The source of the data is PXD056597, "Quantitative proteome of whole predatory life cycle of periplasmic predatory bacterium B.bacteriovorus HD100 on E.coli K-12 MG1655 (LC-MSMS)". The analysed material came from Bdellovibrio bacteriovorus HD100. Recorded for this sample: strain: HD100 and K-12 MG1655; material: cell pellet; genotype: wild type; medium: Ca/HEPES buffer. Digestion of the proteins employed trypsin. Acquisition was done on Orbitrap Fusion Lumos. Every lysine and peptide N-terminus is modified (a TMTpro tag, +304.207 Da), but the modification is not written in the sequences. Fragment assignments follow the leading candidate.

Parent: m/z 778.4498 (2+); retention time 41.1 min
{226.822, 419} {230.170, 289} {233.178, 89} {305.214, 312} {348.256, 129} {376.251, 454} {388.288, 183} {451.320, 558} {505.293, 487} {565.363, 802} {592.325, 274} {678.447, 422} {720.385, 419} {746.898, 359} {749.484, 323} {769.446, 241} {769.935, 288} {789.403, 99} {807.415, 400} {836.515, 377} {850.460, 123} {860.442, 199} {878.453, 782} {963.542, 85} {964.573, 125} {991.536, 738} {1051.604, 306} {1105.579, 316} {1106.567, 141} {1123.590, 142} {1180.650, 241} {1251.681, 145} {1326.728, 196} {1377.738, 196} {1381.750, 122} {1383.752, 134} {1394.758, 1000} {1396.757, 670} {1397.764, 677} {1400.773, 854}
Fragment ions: 451.320 -> y1 +K, 565.363 -> y2 +N, 678.447 -> y3 +I, 749.484 -> y4 +A, 836.515 -> y5 +S, 964.573 -> y6 +Q, 1051.604 -> y7 +S, 1180.650 -> y8 +E, 376.251 -> b1 +A, 505.293 -> b2 +E, 592.325 -> b3 +S, 720.385 -> b4 +Q, 807.415 -> b5 +S, 878.453 -> b6 +A, 991.536 -> b7 +I, 1105.579 -> b8 +N, 789.403 -> b5-H2O, 860.442 -> b6-H2O, 348.256 -> a1, 850.460 -> a6, 963.542 -> a7, 769.446 -> precursor-H2O^2+, 769.935 -> precursor-NH3^2+, 305.214 -> whole tag
Proposed sequence: AESQSAINK
ID confidence: 0.99
Competing matches: nothing close
Modifications: only the fixed ones
Theoretical neutral mass: 1554.8863 Da
Mass error: -0.8 ppm
Explained intensity: 60%
From protein: Uncharacterized protein (Bd2697, Q6MJS2)
Taxon: Bdellovibrio bacteriovorus
Measured neutral mass: 1554.885 Da